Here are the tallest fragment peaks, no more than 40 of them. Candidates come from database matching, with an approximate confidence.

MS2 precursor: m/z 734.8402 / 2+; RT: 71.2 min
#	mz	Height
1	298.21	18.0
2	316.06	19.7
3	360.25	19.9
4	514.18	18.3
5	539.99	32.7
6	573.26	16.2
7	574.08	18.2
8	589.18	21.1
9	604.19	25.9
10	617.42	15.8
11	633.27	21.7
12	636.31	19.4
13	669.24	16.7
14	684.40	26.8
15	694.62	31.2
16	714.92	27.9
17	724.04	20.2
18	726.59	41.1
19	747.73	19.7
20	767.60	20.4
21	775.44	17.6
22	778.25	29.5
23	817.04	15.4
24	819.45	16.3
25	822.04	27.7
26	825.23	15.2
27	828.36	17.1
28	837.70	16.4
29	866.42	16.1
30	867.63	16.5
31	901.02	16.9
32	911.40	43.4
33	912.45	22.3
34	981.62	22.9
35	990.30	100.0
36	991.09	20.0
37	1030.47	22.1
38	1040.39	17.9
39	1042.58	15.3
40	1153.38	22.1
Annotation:
  360.25 y3 +NAR
  636.31 y5 +YI
  911.40 y7 +C(+57.02)D
  1040.39 y8 +E
  1153.38 y9 +L
  316.06 b3 +LSD
  298.21 b3-H2O
  912.45 y7 iso1
First choice: LSDLEC(+57.02)DYINAR
Certainty: 85%
Also possible: other (prob. 15%)
Molecular formula: C61H97N17O23S
Calculated monoisotopic mass: 1467.6664 Da
Mass error: -0.4 ppm
Explained intensity: 19%
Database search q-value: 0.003
Source protein: Protein cornichon homolog 4 (CNIH4, Q9P003)
Protein's organism: Homo sapiens
Precursor neutral mass: 1467.666 Da
Cleavage: one end was not made by the enzyme
Order not shown by the fragments: L1-D3, C6-D7, Y8-I9, N10-R12

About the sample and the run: Species of origin: Homo sapiens. Enzyme used for proteolysis: trypsin. Recorded with CID fragmentation (instrument: Orbitrap Fusion). Fragments were measured at unit resolution, so match them within 0.5 m/z.